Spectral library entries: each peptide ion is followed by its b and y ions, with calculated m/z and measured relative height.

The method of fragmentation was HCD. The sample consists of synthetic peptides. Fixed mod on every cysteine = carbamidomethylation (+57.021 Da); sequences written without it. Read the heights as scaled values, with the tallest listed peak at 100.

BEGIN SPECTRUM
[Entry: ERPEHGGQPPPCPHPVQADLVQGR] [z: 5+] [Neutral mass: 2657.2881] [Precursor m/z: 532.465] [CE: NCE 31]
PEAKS
mz:175.119 ab:16 <y_1>
mz:230.137 ab:5 <y_4(2+)>
mz:232.140 ab:19 <y_2>
mz:286.679 ab:4 <y_5(2+)>
mz:325.156 ab:4 <b_5(2+)>
mz:360.199 ab:100 <y_3>
mz:382.178 ab:6 <b_7(2+)>
mz:446.207 ab:80 <b_8(2+)>
mz:459.267 ab:53 <y_4>
mz:494.733 ab:21 <b_9(2+)>
mz:512.246 ab:10 <b_4>
mz:526.241 ab:16 <b_14(3+)>
mz:543.260 ab:5 <b_10(2+)>
mz:572.352 ab:19 <y_5>
mz:591.614 ab:19 <b_16(3+)>
mz:634.301 ab:13 <b_17(3+)>
mz:649.305 ab:10 <b_5>
mz:657.980 ab:6 <b_18(3+)>
mz:687.378 ab:8 <y_6>
mz:696.322 ab:33 <b_19(3+)>
mz:734.017 ab:5 <b_20(3+)>
mz:788.857 ab:7 <b_14(2+)>
mz:891.407 ab:41 <b_8>
mz:1043.979 ab:13 <b_19(2+)>
END SPECTRUM

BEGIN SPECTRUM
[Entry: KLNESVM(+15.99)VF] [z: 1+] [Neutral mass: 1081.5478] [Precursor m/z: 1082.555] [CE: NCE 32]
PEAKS
mz:356.229 ab:22 <b_3>
mz:412.190 ab:49 <y_3>
mz:485.272 ab:43 <b_4>
mz:572.304 ab:39 <b_5>
mz:671.372 ab:100 <b_6>
mz:818.408 ab:46 <b_7>
mz:917.476 ab:55 <b_8>
END SPECTRUM

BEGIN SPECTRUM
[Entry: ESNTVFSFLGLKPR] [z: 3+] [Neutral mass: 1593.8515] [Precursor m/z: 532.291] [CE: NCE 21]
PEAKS
mz:175.119 ab:1 <y_1>
mz:200.637 ab:1 <y_3(2+)>
mz:217.082 ab:3 <b_2>
mz:257.179 ab:1 <y_4(2+)>
mz:272.172 ab:1 <y_2>
mz:285.690 ab:1 <y_5(2+)>
mz:331.125 ab:1 <b_3>
mz:342.232 ab:1 <y_6(2+)>
mz:400.267 ab:1 <y_3>
mz:415.766 ab:3 <y_7(2+)>
mz:432.173 ab:1 <b_4>
mz:459.282 ab:15 <y_8(2+)>
mz:513.351 ab:1 <y_4>
mz:531.241 ab:1 <b_5>
mz:532.816 ab:100 <y_9(2+)>
mz:570.372 ab:2 <y_5>
mz:582.350 ab:26 <y_10(2+)>
mz:632.874 ab:8 <y_11(2+)>
mz:678.309 ab:1 <b_6>
mz:683.456 ab:1 <y_6>
mz:689.896 ab:6 <y_12(2+)>
mz:733.412 ab:2 <y_13(2+)>
mz:830.525 ab:1 <y_7>
mz:917.557 ab:1 <y_8>
mz:1064.625 ab:1 <y_9>
END SPECTRUM

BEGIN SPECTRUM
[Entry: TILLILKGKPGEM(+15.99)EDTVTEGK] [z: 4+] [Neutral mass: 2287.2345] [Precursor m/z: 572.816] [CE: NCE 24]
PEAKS
mz:147.113 ab:1 <y_1>
mz:204.134 ab:2 <y_2>
mz:215.139 ab:12 <b_2>
mz:217.616 ab:1 <y_4(2+)>
mz:267.150 ab:1 <y_5(2+)>
mz:317.674 ab:1 <y_6(2+)>
mz:328.223 ab:1 <b_3>
mz:333.177 ab:1 <y_3>
mz:434.225 ab:3 <y_4>
mz:441.307 ab:1 <b_4>
mz:470.951 ab:1 <b_13(3+)>
mz:533.293 ab:1 <y_5>
mz:541.263 ab:1 <y_15(3+)>
mz:552.308 ab:1 <b_15(3+)>
mz:578.957 ab:1 <y_16(3+)>
mz:585.990 ab:1 <b_16(3+)>
mz:616.652 ab:2 <y_17(3+)>
mz:634.341 ab:2 <y_6>
mz:654.347 ab:4 <y_18(3+)>
mz:654.785 ab:1 <y_12(2+)>
mz:692.042 ab:100 <y_19(3+)>
mz:729.736 ab:11 <y_20(3+)>
mz:747.343 ab:3 <y_14(2+)>
mz:749.368 ab:1 <y_7>
mz:811.391 ab:4 <y_15(2+)>
mz:827.958 ab:1 <b_15(2+)>
mz:867.933 ab:2 <y_16(2+)>
mz:878.482 ab:1 <b_16(2+)>
mz:924.475 ab:1 <y_17(2+)>
mz:928.016 ab:1 <b_17(2+)>
END SPECTRUM

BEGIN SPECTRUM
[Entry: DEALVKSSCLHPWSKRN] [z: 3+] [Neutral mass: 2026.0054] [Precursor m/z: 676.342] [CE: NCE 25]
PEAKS
mz:133.061 ab:69 <y_1>
mz:245.077 ab:44 <b_2>
mz:316.114 ab:52 <b_3>
mz:394.214 ab:30 <y_6(2+)>
mz:429.198 ab:35 <b_4>
mz:528.266 ab:19 <b_5>
mz:620.803 ab:55 <b_11(2+)>
mz:686.333 ab:32 <y_11(2+)>
mz:750.380 ab:100 <y_12(2+)>
mz:787.421 ab:84 <y_6>
mz:799.915 ab:73 <y_13(2+)>
mz:856.457 ab:28 <y_14(2+)>
mz:891.975 ab:29 <y_15(2+)>
END SPECTRUM

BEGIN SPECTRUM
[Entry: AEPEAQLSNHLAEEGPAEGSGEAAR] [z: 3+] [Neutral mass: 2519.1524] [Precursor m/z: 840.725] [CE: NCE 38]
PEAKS
mz:175.119 ab:61 <y_1>
mz:201.087 ab:74 <b_2>
mz:246.156 ab:13 <y_2>
mz:252.132 ab:8 <y_5(2+)>
mz:298.140 ab:72 <b_3>
mz:317.193 ab:29 <y_3>
mz:446.236 ab:6 <y_4>
mz:472.725 ab:4 <y_10(2+)>
mz:503.257 ab:16 <y_5>
mz:590.289 ab:17 <y_6>
mz:647.311 ab:100 <y_7>
mz:776.353 ab:38 <y_8>
mz:790.869 ab:7 <y_16(2+)>
mz:847.390 ab:26 <y_9>
mz:944.443 ab:44 <y_10>
mz:1001.465 ab:72 <y_11>
mz:1130.507 ab:33 <y_12>
mz:1259.550 ab:31 <y_13>
mz:1330.587 ab:64 <y_14>
mz:1443.671 ab:30 <y_15>
mz:1580.730 ab:9 <y_16>
END SPECTRUM

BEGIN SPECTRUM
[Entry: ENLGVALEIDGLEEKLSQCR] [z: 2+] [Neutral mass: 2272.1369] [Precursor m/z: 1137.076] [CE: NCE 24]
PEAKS
mz:175.119 ab:16 <y_1>
mz:244.093 ab:12 <b_2>
mz:357.177 ab:9 <b_3>
mz:414.198 ab:13 <b_4>
mz:463.208 ab:12 <y_3>
mz:513.267 ab:18 <b_5>
mz:550.240 ab:29 <y_4>
mz:584.304 ab:18 <b_6>
mz:663.324 ab:25 <y_5>
mz:697.388 ab:14 <b_7>
mz:791.419 ab:23 <y_6>
mz:826.430 ab:28 <b_8>
mz:845.427 ab:15 <y_14(2+)>
mz:880.946 ab:22 <y_15(2+)>
mz:920.462 ab:23 <y_7>
mz:930.480 ab:8 <y_16(2+)>
mz:939.515 ab:14 <b_9>
mz:958.991 ab:18 <y_17(2+)>
mz:1015.533 ab:10 <y_18(2+)>
mz:1049.504 ab:24 <y_8>
mz:1054.542 ab:44 <b_10>
mz:1072.554 ab:10 <y_19(2+)>
mz:1162.589 ab:7 <y_9>
mz:1219.610 ab:100 <y_10>
mz:1334.637 ab:54 <y_11>
mz:1447.721 ab:33 <y_12>
mz:1576.764 ab:41 <y_13>
mz:1689.848 ab:17 <y_14>
mz:1723.911 ab:14 <b_16>
mz:1760.885 ab:31 <y_15>
END SPECTRUM

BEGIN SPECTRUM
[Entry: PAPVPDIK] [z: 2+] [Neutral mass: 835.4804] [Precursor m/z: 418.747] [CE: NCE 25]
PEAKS
mz:147.113 ab:16 <y_1>
mz:169.097 ab:54 <b_2>
mz:260.197 ab:38 <y_2>
mz:266.150 ab:3 <b_3>
mz:286.176 ab:2 <y_5(2+)>
mz:334.703 ab:38 <y_6(2+)>
mz:365.218 ab:9 <b_4>
mz:370.221 ab:4 <y_7(2+)>
mz:472.277 ab:46 <y_4>
mz:571.345 ab:3 <y_5>
mz:577.298 ab:12 <b_6>
mz:668.398 ab:100 <y_6>
mz:739.435 ab:18 <y_7>
END SPECTRUM

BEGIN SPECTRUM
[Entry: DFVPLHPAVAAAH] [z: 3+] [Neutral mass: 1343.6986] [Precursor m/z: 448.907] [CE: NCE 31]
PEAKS
mz:156.077 ab:91 <y_1>
mz:185.098 ab:1 <y_4(2+)>
mz:227.114 ab:21 <y_2>
mz:263.103 ab:100 <b_2>
mz:298.151 ab:11 <y_3>
mz:318.677 ab:18 <y_7(2+)>
mz:362.171 ab:6 <b_3>
mz:369.188 ab:13 <y_4>
mz:387.206 ab:68 <y_8(2+)>
mz:443.748 ab:5 <y_9(2+)>
mz:459.224 ab:1 <b_4>
mz:468.257 ab:9 <y_5>
mz:492.275 ab:65 <y_10(2+)>
mz:539.294 ab:11 <y_6>
mz:541.809 ab:22 <y_11(2+)>
mz:636.346 ab:95 <y_7>
mz:773.405 ab:8 <y_8>
mz:886.489 ab:3 <y_9>
mz:983.542 ab:1 <y_10>
END SPECTRUM

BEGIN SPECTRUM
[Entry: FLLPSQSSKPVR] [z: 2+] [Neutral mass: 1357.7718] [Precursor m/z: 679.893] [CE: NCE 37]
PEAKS
mz:175.119 ab:29 <y_1>
mz:261.160 ab:53 <b_2>
mz:371.240 ab:13 <y_3>
mz:401.233 ab:2 <y_7(2+)>
mz:444.749 ab:12 <y_8(2+)>
mz:493.275 ab:38 <y_9(2+)>
mz:499.335 ab:5 <y_4>
mz:549.817 ab:7 <y_10(2+)>
mz:586.367 ab:8 <y_5>
mz:673.399 ab:18 <y_6>
mz:801.458 ab:11 <y_7>
mz:888.490 ab:24 <y_8>
mz:985.543 ab:100 <y_9>
mz:1098.627 ab:12 <y_10>
END SPECTRUM

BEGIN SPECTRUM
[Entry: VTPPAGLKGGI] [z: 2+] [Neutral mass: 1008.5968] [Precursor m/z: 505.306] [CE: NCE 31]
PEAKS
mz:132.102 ab:1 <y_1>
mz:189.123 ab:1 <y_2>
mz:201.123 ab:4 <b_2>
mz:246.145 ab:1 <y_3>
mz:308.195 ab:1 <y_7(2+)>
mz:356.721 ab:21 <y_8(2+)>
mz:374.240 ab:2 <y_4>
mz:405.248 ab:100 <y_9(2+)>
mz:455.771 ab:1 <y_10(2+)>
mz:487.324 ab:1 <y_5>
mz:544.345 ab:2 <y_6>
mz:615.382 ab:4 <y_7>
mz:712.435 ab:14 <y_8>
mz:809.488 ab:10 <y_9>
mz:910.536 ab:1 <y_10>
END SPECTRUM

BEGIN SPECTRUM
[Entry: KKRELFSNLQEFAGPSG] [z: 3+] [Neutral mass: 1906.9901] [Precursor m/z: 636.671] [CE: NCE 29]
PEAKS
mz:129.102 ab:10 <b_2(2+)>
mz:163.071 ab:4 <y_2>
mz:260.124 ab:48 <y_3>
mz:317.146 ab:22 <y_4>
mz:388.183 ab:4 <y_5>
mz:401.750 ab:1 <b_6(2+)>
mz:502.288 ab:5 <b_8(2+)>
mz:535.251 ab:1 <y_6>
mz:558.830 ab:11 <b_9(2+)>
mz:622.859 ab:19 <b_10(2+)>
mz:655.425 ab:1 <b_5>
mz:687.380 ab:38 <b_11(2+)>
mz:760.915 ab:33 <b_12(2+)>
mz:796.433 ab:49 <b_13(2+)>
mz:824.944 ab:100 <b_14(2+)>
mz:873.470 ab:1 <b_15(2+)>
mz:1003.568 ab:2 <b_8>
mz:1116.652 ab:2 <b_9>
END SPECTRUM

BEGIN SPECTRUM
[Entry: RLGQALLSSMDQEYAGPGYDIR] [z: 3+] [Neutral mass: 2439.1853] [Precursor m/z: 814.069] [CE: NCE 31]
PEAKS
mz:175.119 ab:14 <y_1>
mz:270.192 ab:2 <b_2>
mz:288.203 ab:53 <y_2>
mz:312.161 ab:1 <y_5(2+)>
mz:320.200 ab:4 <b_6(2+)>
mz:360.687 ab:16 <y_6(2+)>
mz:376.742 ab:4 <b_7(2+)>
mz:389.198 ab:5 <y_7(2+)>
mz:403.230 ab:9 <y_3>
mz:420.259 ab:3 <b_8(2+)>
mz:455.272 ab:6 <b_4>
mz:506.248 ab:3 <y_9(2+)>
mz:526.310 ab:11 <b_5>
mz:566.293 ab:6 <y_4>
mz:586.808 ab:4 <b_11(2+)>
mz:623.315 ab:8 <y_5>
mz:639.394 ab:29 <b_6>
mz:650.838 ab:6 <b_12(2+)>
mz:715.359 ab:22 <b_13(2+)>
mz:720.367 ab:39 <y_6>
mz:752.478 ab:41 <b_7>
mz:777.389 ab:100 <y_7>
mz:796.891 ab:3 <b_14(2+)>
mz:839.510 ab:15 <b_8>
mz:848.426 ab:62 <y_8>
mz:926.542 ab:16 <b_9>
mz:1011.489 ab:38 <y_9>
mz:1057.582 ab:15 <b_10>
mz:1140.532 ab:12 <y_10>
mz:1172.609 ab:24 <b_11>
mz:1268.591 ab:4 <y_11>
mz:1300.668 ab:6 <b_12>
mz:1383.618 ab:5 <y_12>
mz:1429.710 ab:12 <b_13>
mz:1592.774 ab:1 <b_14>
mz:1720.832 ab:2 <b_16>
END SPECTRUM